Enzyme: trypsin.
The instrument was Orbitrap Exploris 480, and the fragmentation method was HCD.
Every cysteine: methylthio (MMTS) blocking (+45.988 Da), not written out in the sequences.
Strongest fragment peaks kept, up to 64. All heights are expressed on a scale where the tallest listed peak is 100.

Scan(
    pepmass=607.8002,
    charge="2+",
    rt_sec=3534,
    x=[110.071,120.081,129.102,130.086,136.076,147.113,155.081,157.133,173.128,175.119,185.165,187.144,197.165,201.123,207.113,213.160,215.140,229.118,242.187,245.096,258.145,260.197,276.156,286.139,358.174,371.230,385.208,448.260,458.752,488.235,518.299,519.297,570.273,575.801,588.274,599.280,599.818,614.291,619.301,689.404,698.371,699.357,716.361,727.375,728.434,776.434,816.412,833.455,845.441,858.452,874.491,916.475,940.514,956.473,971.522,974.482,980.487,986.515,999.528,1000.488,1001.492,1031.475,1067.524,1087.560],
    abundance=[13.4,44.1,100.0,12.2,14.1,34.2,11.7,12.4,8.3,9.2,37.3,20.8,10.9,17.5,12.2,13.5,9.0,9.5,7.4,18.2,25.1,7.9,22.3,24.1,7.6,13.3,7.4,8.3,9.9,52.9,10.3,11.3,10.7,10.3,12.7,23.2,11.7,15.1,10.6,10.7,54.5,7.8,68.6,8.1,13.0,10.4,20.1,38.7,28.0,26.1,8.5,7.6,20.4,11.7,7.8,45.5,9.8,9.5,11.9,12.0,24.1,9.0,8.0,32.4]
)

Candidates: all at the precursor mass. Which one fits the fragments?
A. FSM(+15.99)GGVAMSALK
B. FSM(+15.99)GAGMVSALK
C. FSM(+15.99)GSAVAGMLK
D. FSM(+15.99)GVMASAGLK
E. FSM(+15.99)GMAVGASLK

Option C. b and y ions matched in the spectrum: 6 for A, 6 for B, 9 for C, 6 for D and 6 for E.

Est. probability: 0.99
Marked peaks:
120.08,imm. F
129.10,y_1-H2O
130.09,y_1-NH3
147.11,y_1
207.11,a_2
242.19,y_2-H2O
258.15,internal SAV
260.20,y_2
448.26,y_4
519.30,y_5
575.80,precursor-CH4SO²⁺
599.28,precursor-NH3²⁺
689.40,y_7
776.43,y_8
833.46,y_9
980.49,y_10
1067.52,y_11